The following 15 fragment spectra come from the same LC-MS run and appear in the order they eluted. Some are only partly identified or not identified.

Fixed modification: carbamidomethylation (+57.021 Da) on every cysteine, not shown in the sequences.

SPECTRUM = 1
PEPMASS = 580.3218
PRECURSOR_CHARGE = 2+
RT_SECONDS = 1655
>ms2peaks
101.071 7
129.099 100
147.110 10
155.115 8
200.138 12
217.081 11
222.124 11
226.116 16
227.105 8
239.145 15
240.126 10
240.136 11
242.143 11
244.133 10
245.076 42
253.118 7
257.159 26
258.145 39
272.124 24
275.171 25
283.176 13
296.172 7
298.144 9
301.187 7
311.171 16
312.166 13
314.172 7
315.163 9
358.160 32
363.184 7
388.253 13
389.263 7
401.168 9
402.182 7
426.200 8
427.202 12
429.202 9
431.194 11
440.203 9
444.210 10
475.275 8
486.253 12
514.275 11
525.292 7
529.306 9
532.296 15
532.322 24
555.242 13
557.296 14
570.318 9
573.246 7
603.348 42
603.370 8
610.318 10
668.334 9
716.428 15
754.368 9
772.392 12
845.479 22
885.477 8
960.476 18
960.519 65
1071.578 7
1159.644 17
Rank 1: AKDELAGSIQK
Match confidence: 99%
Elemental formula: C49H86N14O18
Calculated monoisotopic mass: 1158.6245 Da
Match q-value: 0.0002
Neutral mass: 1158.629 Da
Labelled peaks: {"Q immonium": 101.071, "y(1)": 147.110, "b(2)": 200.138, "y(2)-H2O": 257.159, "y(2)-NH3": 258.145, "y(2)": 275.171, "b(3)-NH3": 298.144, "int ELA": 314.172, "b(3)": 315.163, "int DEL": 358.160, "y(3)": 388.253, "b(4)-H2O": 426.200, "b(4)": 444.210, "int KDEL": 486.253, "b(5)": 557.296, "y(6)": 603.348, "b(6)-H2O": 610.318, "b(7)-NH3": 668.334, "y(7)": 716.428, "b(8)-H2O": 754.368, "b(8)": 772.392, "y(8)": 845.479, "b(9)": 885.477, "y(10)-NH3": 1071.578}

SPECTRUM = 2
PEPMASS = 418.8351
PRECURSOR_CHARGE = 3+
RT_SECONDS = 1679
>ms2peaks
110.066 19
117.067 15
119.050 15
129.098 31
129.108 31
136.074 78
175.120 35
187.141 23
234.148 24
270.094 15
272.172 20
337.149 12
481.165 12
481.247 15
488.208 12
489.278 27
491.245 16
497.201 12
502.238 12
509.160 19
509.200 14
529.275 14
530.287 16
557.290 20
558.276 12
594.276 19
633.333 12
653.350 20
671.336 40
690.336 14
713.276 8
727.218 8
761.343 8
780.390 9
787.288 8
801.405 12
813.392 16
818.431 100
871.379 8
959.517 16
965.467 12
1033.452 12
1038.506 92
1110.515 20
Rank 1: no confident match
Neutral mass: 1253.483 Da

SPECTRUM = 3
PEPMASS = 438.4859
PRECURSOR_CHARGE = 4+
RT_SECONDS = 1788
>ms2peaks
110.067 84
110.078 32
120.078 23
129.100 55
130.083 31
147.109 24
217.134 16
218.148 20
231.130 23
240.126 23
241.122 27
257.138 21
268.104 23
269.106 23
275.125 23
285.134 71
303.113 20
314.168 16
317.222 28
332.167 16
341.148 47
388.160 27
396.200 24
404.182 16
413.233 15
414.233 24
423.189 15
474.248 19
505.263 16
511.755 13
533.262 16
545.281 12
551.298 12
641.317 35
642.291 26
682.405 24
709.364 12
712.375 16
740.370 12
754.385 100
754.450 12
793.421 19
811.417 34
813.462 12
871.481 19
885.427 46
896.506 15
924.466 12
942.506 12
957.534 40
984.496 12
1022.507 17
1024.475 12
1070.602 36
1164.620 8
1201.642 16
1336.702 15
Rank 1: KFHHMLSGRPQDVAK
Match confidence: 90%
Elemental formula: C77H123N25O20S
Calculated monoisotopic mass: 1749.9097 Da
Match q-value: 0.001
Neutral mass: 1749.914 Da
Labelled peaks: {"y(2)": 218.148, "y(3)": 317.222, "b(5)-H2O^2": 332.167, "b(3)": 413.233, "y(4)-H2O": 414.233, "b(4)-NH3": 533.262, "y(7)": 813.462, "y(10)": 1070.602, "y(11)": 1201.642}

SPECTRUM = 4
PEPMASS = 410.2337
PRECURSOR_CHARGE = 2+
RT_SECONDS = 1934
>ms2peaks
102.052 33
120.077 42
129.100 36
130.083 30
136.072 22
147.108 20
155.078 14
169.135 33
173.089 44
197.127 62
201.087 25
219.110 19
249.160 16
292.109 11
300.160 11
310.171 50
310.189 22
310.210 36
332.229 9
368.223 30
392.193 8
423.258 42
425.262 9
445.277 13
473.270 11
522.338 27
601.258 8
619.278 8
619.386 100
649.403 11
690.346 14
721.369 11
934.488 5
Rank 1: AEPVIYK
Match confidence: 98%
Elemental formula: C39H62N8O11
Calculated monoisotopic mass: 818.4538 Da
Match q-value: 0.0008
Neutral mass: 818.453 Da
Labelled peaks: {"a(2)": 173.089, "b(2)": 201.087, "y(2)": 310.171, "y(5)^2": 310.189, "int PVI": 310.210, "y(3)": 423.258, "y(4)": 522.338, "y(5)": 619.386}

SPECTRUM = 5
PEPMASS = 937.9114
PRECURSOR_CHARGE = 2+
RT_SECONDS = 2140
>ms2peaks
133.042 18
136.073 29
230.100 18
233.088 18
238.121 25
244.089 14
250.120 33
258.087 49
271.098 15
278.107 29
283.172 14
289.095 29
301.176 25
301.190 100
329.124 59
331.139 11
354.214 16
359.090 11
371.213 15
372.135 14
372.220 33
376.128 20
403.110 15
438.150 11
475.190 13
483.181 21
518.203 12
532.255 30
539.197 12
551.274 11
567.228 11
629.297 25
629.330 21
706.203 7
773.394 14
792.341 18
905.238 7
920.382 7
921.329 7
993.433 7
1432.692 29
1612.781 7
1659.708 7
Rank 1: NYCQSSNTQYPCAPGK
Match confidence: 90%
Elemental formula: C77H115N23O28S2
Calculated monoisotopic mass: 1873.7723 Da
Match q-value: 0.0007
Protein: Endochitinase At2g43590 (At2g43590, O24658)
Neutral mass: 1873.808 Da
Labelled peaks: {"C(cam) immonium": 133.042, "Y immonium": 136.073, "a(2)": 250.120, "y(3)": 301.190, "y(4)-H2O": 354.214, "y(4)": 372.220, "int CQS": 376.128, "b(3)": 438.150, "y(5)": 532.255, "y(6)": 629.297}

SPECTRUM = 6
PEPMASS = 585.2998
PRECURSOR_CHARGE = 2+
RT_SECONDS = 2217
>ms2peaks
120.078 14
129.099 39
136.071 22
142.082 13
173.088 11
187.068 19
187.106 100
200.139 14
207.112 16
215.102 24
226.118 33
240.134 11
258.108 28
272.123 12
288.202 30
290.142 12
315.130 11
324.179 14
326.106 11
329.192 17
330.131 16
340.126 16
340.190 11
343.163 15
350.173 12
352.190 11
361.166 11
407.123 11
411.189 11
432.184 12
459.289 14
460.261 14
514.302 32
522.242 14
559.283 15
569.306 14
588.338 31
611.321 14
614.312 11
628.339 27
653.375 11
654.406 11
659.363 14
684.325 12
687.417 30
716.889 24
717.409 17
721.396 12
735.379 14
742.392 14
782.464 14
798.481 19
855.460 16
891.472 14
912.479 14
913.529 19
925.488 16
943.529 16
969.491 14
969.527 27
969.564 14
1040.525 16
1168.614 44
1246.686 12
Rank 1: AEGGGGINPEIR
Match confidence: 99%
Elemental formula: C48H80N16O18
Calculated monoisotopic mass: 1168.5836 Da
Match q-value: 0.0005
Protein: CDGSH iron-sulfur domain-containing protein NEET (NEET, Q9FLI7)
Neutral mass: 1168.585 Da
Labelled peaks: {"b(3)": 258.108, "y(2)": 288.202, "b(4)": 315.130, "y(4)": 514.302, "y(5)-NH3": 611.321, "y(5)": 628.339, "y(8)": 855.460, "y(9)": 912.479, "y(10)": 969.527}

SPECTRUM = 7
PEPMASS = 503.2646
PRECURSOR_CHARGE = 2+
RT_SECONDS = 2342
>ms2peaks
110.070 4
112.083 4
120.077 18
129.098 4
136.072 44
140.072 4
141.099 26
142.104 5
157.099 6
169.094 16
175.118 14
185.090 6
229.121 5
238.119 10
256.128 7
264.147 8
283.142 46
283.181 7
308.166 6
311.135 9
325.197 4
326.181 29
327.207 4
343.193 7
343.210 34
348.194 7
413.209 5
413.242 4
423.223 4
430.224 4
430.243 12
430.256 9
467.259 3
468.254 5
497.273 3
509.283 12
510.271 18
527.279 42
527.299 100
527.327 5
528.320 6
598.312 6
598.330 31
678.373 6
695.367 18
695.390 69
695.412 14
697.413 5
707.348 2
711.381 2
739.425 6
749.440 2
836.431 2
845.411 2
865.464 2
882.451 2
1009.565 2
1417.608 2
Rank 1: YFPAPSPAR
Match confidence: 99%
Elemental formula: C48H68N12O12
Calculated monoisotopic mass: 1004.5080 Da
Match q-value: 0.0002
Neutral mass: 1004.515 Da
Labelled peaks: {"y(1)": 175.118, "int PS": 185.090, "int APS-H2O": 238.119, "int APS": 256.128, "y(5)^2": 264.147, "a(2)": 283.142, "b(2)": 311.135, "y(3)-H2O": 325.197, "y(3)-NH3": 326.181, "y(3)": 343.210, "y(7)^2": 348.194, "y(4)-NH3": 413.209, "y(4)": 430.243, "y(5)-H2O": 509.283, "y(5)-NH3": 510.271, "y(5)": 527.299, "y(6)": 598.330, "y(7)": 695.390}

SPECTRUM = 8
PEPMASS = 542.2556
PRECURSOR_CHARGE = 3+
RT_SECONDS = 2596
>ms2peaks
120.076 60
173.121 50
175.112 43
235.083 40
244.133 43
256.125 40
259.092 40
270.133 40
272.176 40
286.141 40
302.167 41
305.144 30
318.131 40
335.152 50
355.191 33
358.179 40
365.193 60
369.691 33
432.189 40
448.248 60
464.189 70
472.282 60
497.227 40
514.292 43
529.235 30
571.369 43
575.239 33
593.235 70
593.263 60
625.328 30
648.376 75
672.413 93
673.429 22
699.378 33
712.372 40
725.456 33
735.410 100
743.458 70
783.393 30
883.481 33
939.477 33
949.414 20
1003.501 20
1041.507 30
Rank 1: SLTTTATADGIEECR
Match confidence: 90%
Elemental formula: C64H109N19O28S
Calculated monoisotopic mass: 1623.7410 Da
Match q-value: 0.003
Protein: Peroxisomal acyl-coenzyme A oxidase 1 (ACX1, O65202)
Neutral mass: 1623.745 Da
Labelled peaks: {"b(3)": 302.167, "y(2)": 335.152, "y(3)": 464.189, "y(4)": 593.235, "y(8)": 949.414}

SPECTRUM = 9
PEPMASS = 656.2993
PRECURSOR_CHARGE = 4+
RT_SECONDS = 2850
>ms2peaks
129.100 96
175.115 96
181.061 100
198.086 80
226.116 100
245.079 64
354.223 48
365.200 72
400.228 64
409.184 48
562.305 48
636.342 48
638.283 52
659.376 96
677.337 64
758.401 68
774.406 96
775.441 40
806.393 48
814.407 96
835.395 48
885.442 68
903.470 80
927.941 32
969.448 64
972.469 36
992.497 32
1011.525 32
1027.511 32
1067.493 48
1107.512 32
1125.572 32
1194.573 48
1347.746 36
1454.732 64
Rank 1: unidentified
Neutral mass: 2621.168 Da

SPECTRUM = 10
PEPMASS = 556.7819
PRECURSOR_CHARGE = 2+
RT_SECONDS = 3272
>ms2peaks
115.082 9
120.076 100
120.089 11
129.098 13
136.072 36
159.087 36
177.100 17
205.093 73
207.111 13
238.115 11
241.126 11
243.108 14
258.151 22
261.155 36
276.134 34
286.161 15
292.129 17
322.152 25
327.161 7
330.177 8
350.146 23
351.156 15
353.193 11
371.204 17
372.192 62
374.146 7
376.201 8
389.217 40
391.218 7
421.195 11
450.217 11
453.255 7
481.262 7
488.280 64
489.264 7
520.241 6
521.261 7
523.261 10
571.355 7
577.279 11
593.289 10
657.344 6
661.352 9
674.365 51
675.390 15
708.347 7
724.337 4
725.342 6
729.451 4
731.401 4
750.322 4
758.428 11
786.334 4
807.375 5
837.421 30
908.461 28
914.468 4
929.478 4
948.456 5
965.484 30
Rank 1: FGAYWVQGGK
Match confidence: 99%
Elemental formula: C54H73N13O13
Calculated monoisotopic mass: 1111.5451 Da
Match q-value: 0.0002
Neutral mass: 1111.549 Da
Labelled peaks: {"a(2)": 177.100, "b(2)": 205.093, "int QGG": 243.108, "y(3)": 261.155, "b(3)": 276.134, "int GAY": 292.129, "int YW-CO": 322.152, "int YW": 350.146, "y(4)-H2O": 371.204, "y(4)-NH3": 372.192, "y(4)": 389.217, "y(5)": 488.280, "int YWVQ": 577.279, "y(6)-NH3": 657.344, "y(6)": 674.365, "b(6)": 724.337, "y(7)": 837.421, "y(8)": 908.461, "y(9)-NH3": 948.456, "y(9)": 965.484}

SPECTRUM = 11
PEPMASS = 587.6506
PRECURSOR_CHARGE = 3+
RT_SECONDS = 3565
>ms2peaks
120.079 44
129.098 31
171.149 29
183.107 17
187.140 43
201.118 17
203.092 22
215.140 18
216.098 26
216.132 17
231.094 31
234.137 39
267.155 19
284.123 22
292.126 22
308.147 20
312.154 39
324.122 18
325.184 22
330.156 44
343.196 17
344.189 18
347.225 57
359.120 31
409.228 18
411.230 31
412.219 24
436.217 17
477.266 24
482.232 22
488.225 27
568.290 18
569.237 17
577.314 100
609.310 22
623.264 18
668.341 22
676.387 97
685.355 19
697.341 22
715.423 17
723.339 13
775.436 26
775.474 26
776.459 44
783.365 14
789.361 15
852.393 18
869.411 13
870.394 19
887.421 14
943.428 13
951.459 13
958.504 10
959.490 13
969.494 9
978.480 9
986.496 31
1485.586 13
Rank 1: NEDKVVDSVVVTELSK
Match confidence: 90%
Elemental formula: C75H129N19O29
Calculated monoisotopic mass: 1759.9204 Da
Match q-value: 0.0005
Protein: CDGSH iron-sulfur domain-containing protein NEET (NEET, Q9FLI7)
Neutral mass: 1759.930 Da
Labelled peaks: {"a(2)": 216.098, "y(2)-H2O": 216.132, "int DKV": 343.196, "y(3)": 347.225, "b(3)": 359.120, "y(5)": 577.314, "y(6)": 676.387, "b(6)": 685.355, "b(7)-NH3": 783.365, "b(8)-H2O": 869.411, "b(8)-NH3": 870.394, "b(8)": 887.421, "b(9)": 986.496}

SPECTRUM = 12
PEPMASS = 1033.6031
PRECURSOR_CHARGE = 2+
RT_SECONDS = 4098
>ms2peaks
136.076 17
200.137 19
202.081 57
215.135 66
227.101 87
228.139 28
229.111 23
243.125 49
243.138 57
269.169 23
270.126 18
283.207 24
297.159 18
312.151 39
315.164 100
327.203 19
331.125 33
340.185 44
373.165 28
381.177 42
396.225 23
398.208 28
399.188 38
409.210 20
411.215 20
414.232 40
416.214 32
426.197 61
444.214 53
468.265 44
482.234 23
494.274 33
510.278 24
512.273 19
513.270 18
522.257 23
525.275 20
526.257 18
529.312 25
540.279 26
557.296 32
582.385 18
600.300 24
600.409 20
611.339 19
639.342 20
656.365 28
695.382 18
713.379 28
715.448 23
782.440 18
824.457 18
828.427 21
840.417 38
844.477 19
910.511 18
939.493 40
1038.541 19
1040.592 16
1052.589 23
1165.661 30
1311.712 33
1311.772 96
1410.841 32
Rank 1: LESNIVVPEIKEDQVLIK
Match confidence: 90%
Elemental formula: C93H160N22O30
Calculated monoisotopic mass: 2065.1671 Da
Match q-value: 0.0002
Protein: NADPH-dependent alkenal/one oxidoreductase, chloroplastic (AOR, Q9ZUC1)
Neutral mass: 2065.192 Da
Labelled peaks: {"a(2)": 215.135, "b(2)": 243.138, "b(3)-H2O": 312.151, "int ESN": 331.125, "b(4)-H2O": 426.197, "b(4)": 444.214, "b(5)-NH3": 540.279, "b(5)": 557.296, "y(5)": 600.409, "b(6)-NH3": 639.342, "b(6)": 656.365, "y(6)": 715.448, "y(7)": 844.477, "y(11)": 1311.772, "y(12)": 1410.841}

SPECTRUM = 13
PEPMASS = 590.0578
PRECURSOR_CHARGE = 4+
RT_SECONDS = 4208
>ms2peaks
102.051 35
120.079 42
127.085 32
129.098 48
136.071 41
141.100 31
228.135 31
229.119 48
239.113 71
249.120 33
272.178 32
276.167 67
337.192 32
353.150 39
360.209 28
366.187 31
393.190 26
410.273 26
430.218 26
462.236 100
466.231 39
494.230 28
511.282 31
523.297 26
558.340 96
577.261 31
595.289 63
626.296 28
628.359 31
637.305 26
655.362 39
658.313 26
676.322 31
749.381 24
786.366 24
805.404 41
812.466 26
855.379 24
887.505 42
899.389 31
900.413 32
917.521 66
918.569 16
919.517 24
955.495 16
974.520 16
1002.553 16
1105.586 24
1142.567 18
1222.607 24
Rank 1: AMVRDPDNLELWLKVDGETR
Match confidence: 90%
Elemental formula: C102H165N29O33S
Calculated monoisotopic mass: 2356.1845 Da
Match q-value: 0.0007
Protein: Oxaloacetate tautomerase FAHD1, mitochondrial (FAHD1, Q93ZE5)
Neutral mass: 2356.202 Da
Labelled peaks: {"y(2)": 276.167, "b(7)^2": 393.190, "y(4)": 462.236, "y(5)": 577.261, "y(6)-H2O": 658.313, "y(6)": 676.322, "b(8)": 899.389, "y(8)": 917.521}

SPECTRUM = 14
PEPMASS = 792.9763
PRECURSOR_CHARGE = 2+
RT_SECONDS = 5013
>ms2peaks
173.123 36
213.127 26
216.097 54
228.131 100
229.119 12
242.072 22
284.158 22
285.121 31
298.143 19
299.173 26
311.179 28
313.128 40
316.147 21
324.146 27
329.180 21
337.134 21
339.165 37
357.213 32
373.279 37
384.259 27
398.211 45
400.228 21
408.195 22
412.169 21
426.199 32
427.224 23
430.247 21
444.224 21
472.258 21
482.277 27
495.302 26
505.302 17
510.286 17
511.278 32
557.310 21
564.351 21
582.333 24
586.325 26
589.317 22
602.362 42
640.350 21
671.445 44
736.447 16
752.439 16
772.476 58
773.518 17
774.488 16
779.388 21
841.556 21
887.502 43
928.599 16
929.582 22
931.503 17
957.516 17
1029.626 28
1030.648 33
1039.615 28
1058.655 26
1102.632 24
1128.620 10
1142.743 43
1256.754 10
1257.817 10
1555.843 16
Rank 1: SGALNLTSGIGGLALLK
Match confidence: 45%
Next best: SGAINLTSGIGGLALLK, probability 45%
The sequence fits with Ile and with Leu.
Neutral mass: 1583.938 Da
Labelled peaks for the leading candidate: {"b(3)": 216.097, "b(4)": 329.180, "y(3)": 373.279, "y(8)-NH3^2": 384.259, "b(5)-NH3": 426.199, "y(7)": 671.445, "y(9)": 841.556, "y(11)": 1029.626, "y(13)": 1256.754}

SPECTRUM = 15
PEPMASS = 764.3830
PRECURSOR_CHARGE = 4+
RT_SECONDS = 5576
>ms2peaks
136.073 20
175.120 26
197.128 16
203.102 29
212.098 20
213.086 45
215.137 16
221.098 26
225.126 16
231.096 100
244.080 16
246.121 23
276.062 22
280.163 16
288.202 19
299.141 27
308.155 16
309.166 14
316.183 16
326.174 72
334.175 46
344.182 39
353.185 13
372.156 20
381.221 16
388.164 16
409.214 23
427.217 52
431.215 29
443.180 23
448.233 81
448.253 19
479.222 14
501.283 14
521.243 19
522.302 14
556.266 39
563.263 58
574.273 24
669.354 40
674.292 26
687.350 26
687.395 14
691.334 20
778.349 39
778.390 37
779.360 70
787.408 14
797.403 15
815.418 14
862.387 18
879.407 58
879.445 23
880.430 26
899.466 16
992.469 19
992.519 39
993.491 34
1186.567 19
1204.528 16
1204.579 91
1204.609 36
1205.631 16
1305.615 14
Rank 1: TELTELQTLYGLVQCTPDLTSQDCLR
Match confidence: 99%
Elemental formula: C129H212N34O47S2
Calculated monoisotopic mass: 3053.4686 Da
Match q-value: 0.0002
Neutral mass: 3053.503 Da
Labelled peaks: {"y(1)": 175.120, "a(2)": 203.102, "b(2)-H2O": 213.086, "b(2)": 231.096, "y(2)": 288.202, "a(3)": 316.183, "b(3)-H2O": 326.174, "int LYG": 334.175, "b(3)": 344.182, "int VQC": 388.164, "b(4)-H2O": 427.217, "y(3)-NH3": 431.215, "y(3)": 448.233, "b(5)-H2O": 556.266, "y(4)": 563.263, "b(5)": 574.273, "b(6)-H2O": 669.354, "y(5)-NH3": 674.292, "b(6)": 687.350, "y(6)": 778.349, "b(7)-H2O": 797.403, "b(7)": 815.418, "y(7)-NH3": 862.387, "y(7)": 879.407, "y(8)": 992.469, "y(10)-H2O": 1186.567, "y(10)": 1204.579, "y(11)": 1305.615}

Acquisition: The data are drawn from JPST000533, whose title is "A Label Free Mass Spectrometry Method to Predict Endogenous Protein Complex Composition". Origin (species): Arabidopsis thaliana. Protein cleavage by trypsin.